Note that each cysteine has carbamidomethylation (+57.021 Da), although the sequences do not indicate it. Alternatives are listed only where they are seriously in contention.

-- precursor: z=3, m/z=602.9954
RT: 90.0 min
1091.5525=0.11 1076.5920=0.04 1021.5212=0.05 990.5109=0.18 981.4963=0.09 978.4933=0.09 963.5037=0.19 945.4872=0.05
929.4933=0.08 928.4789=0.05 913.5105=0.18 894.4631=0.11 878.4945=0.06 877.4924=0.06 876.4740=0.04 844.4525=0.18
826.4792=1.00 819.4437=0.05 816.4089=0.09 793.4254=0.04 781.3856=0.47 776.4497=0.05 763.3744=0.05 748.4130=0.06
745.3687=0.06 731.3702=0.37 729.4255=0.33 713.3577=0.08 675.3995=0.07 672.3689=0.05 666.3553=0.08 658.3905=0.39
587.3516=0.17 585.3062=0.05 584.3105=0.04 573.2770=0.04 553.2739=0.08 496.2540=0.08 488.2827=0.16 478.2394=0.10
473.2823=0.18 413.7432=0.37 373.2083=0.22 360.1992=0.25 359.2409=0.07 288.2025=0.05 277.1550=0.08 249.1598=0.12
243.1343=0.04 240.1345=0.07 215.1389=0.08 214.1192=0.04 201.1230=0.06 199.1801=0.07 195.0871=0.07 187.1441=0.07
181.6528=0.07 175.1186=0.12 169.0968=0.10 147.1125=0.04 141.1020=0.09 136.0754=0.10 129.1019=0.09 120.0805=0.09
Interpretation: GHTTVGLDLSPAAVELAR
Posterior probability: 99%
Modified residues: none | Chemical formula: C78H131N23O26 | Intensity explained: 53% | Protein match: 2-heptyl-1-hydroxyquinolin-4(1H)-one methyltransferase (htm, P9WKL5) | Protein positions: 84-101 | Organism: Mycobacterium tuberculosis
Fragment annotation: 141.1020 = internal-PA-CO; 169.0968 = internal-PA; 175.1186 = y1+; 195.0871 = b2+; 201.1230 = internal-TV; 240.1345 = internal-PAA; 243.1343 = internal-EL; 359.2409 = y3+; 413.7432 = y8++; 478.2394 = b5-H2O+; 488.2827 = y4+; 496.2540 = b5+; 553.2739 = b6+; 587.3516 = y5+; 658.3905 = y6+; 666.3553 = b7+; 729.4255 = y7+; 763.3744 = b8-H2O+; 781.3856 = b8+; 826.4792 = y8+; 894.4631 = b9+; 913.5105 = y9+; 981.4963 = b10+
Likely also present: LTGNFWLPEK [z=2] - 147.1125 = y1+; 215.1389 = b2+; 373.2083 = y3+; 672.3689 = y5+; 819.4437 = y6+; 929.4933 = b8+; 990.5109 = y8+; 1091.5525 = y9+

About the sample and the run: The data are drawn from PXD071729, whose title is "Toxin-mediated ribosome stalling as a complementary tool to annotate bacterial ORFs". The biological material was derived from Mycobacterium tuberculosis H37Rv. The digest was prepared with trypsin. The instrument used was Orbitrap Eclipse.